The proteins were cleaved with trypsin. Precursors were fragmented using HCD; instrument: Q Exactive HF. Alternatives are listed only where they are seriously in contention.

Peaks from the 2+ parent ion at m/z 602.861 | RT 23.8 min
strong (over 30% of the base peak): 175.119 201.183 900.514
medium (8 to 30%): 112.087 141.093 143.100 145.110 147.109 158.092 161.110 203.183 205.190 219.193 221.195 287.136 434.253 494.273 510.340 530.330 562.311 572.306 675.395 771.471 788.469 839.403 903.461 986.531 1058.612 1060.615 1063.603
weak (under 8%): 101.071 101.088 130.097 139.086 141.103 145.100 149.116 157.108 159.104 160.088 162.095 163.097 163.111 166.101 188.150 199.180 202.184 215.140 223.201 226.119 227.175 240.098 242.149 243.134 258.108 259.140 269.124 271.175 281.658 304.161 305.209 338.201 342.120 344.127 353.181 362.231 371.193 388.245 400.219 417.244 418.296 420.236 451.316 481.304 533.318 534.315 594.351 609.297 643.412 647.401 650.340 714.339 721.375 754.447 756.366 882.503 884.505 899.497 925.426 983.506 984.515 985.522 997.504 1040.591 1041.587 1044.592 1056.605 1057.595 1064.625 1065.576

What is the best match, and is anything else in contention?
- (itraq8)-EQILLER: 99%

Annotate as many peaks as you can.
175.12 y1
562.31 b2
434.25 b1
675.40 b3
158.09 y1-NH3
788.47 b4
771.47 y6
530.33 y4
112.09 immonium R-NH3
287.14 y2-NH3
643.41 y5
305.21 cleaved tag
417.24 y3
400.22 y3-NH3
754.45 y6-NH3
304.16 y2
157.11 y1-H2O
594.35 precursor-NH3^2+
101.07 immonium Q
534.32 a2
647.40 a3

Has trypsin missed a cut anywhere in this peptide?
No.

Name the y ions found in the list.
y1, y2, y3, y4, y5 and y6.

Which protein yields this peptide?
Putative restriction endonuclease domain-containing protein (MAE_18230, B0JWG5), residues 203 to 209; number of other genes with the same peptide: 2.

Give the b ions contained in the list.
b1, b2, b3 and b4.